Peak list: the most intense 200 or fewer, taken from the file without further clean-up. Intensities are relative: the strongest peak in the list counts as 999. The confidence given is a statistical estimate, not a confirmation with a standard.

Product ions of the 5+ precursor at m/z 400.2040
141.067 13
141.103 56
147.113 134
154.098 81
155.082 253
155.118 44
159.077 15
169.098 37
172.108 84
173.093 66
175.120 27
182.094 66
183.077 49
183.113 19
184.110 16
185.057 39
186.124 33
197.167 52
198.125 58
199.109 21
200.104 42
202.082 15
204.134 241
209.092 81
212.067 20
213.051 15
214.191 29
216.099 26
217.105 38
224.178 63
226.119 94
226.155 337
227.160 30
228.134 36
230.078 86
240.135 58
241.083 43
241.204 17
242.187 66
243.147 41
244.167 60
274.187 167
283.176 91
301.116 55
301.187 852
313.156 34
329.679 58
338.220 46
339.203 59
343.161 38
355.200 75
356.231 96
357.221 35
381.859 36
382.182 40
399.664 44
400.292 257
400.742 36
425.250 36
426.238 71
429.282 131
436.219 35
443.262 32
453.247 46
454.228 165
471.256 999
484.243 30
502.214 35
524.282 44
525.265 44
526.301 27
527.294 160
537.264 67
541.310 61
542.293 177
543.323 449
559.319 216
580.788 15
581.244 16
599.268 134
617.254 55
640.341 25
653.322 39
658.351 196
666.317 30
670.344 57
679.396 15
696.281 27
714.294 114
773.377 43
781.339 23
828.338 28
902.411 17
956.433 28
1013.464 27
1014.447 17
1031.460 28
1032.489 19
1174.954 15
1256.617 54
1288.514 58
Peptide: KLNDAQAPKEEDN[Deamidated]NKPGK
Confidence: probable
Other contenders: KLNDAQAPKEEDNN[Deamidated]KPGK (outside chance)
Same sequence; the site is what is uncertain.
Calculated mass: 1995.9861 Da
Error: -1.3 ppm
Share of listed intensity explained: 69%
Backbone bonds with an ion: 15 of 17
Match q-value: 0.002
Protein: Immunoglobulin G-binding protein A (spa, P38507)
Protein positions: 319-336
Assigned peaks for the leading candidate: AP-CO internal 141.103 | y1 147.113 | PG internal 155.082 | AP internal 169.098 | AQ-CO internal 172.108 | y2-H2O 186.124 | AQ internal 200.104 | ND-CO internal 202.082 | y2 204.134 | a2 214.191 | b2-H2O 224.178 | PK internal 226.155 | PK internal iso1 227.160 | LN internal 228.134 | ND internal 230.078 | b2 242.187 | NK internal 243.147 | y3-H2O 283.176 | NDA internal 301.116 | y3 301.187 | y6++ 329.679 | b3-H2O 338.220 | b3-NH3 339.203 | LND internal 343.161 | PKE internal 355.200 | b3 356.231 | QAPK internal 425.250 | y4 429.282 | a4 443.262 | b4-H2O 453.247 | b4-NH3 454.228 | b4 471.256 | PKEE internal 484.243 | KEED internal 502.214 | b5-H2O 524.282 | b5-NH3 525.265 | y5-NH3 526.301 | b5 542.293 | y5 543.323 | PKEED internal 599.268 | b6-NH3 653.322 | y6 658.351 | b6 670.344 | PKEEDN[Deamidated] internal 714.294 | y7 773.377 | y8 902.411 | y9-H2O 1013.464 | y9-NH3 1014.447 | y9 1031.460 | y11 1256.617

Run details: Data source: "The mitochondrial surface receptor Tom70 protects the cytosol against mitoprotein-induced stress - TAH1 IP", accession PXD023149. Organism of origin: Saccharomyces cerevisiae. Protease: trypsin. The experiment used Q Exactive HF as its mass spectrometer. Note that fragments of known charge are reported as if singly charged.